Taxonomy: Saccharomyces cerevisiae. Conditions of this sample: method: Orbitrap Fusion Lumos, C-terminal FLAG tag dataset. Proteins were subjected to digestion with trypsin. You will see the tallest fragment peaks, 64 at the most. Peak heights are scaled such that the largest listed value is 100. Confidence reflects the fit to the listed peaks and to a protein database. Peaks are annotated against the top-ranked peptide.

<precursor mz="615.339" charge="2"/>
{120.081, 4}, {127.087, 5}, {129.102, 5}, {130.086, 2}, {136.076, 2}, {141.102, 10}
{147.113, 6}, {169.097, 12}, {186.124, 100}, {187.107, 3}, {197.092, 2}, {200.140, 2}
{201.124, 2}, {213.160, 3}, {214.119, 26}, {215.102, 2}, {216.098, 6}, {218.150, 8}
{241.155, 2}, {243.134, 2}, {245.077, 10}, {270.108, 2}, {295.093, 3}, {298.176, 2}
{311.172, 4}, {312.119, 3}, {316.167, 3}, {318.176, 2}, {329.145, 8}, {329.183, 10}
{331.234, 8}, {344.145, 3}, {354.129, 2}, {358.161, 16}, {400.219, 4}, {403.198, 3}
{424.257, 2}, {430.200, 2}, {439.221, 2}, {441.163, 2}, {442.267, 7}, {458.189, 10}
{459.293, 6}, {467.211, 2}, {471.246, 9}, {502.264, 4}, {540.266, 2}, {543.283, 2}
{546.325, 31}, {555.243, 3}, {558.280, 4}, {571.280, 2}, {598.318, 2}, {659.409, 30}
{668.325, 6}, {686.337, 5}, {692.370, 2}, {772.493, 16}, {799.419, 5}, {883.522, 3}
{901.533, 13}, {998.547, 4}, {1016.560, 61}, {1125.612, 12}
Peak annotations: 147.11 [y1], 218.15 [y2], 331.23 [y3], 459.29 [y4], 546.33 [y5], 659.41 [y6], 772.49 [y7], 901.53 [y8], 1016.56 [y9], 214.12 [b2], 329.15 [b3], 458.19 [b4], 129.10 [y1-H2O], 130.09 [y1-NH3], 200.14 [y2-H2O], 201.12 [y2-NH3], 442.27 [y4-NH3], 883.52 [y8-H2O], 998.55 [y9-H2O], 197.09 [b2-NH3], 312.12 [b3-NH3], 441.16 [b4-NH3], 186.12 [a2], 187.11 [int(VD-CO)], 215.10 [int(VD)], 216.10 [int(SQ)], 243.13 [int(EI)], 245.08 [int(DE)], 311.17 [int(ISQ-H2O)], 329.18 [int(ISQ)], 344.15 [int(VDE)], 358.16 [int(DEI)], 400.22 [int(SQIA)], 471.25 [int(DEII)]
Possible sequences:
1. NVDEIISQIAK [99%]
Mods: none
Elemental formula: C53H92N14O19
Backbone bonds with an ion: 9 of 10
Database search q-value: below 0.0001
Protein match: Ribosomal RNA-processing protein 12 (RRP12, Q12754)
Taxon: Saccharomyces cerevisiae
Precursor neutral mass: 1228.663 Da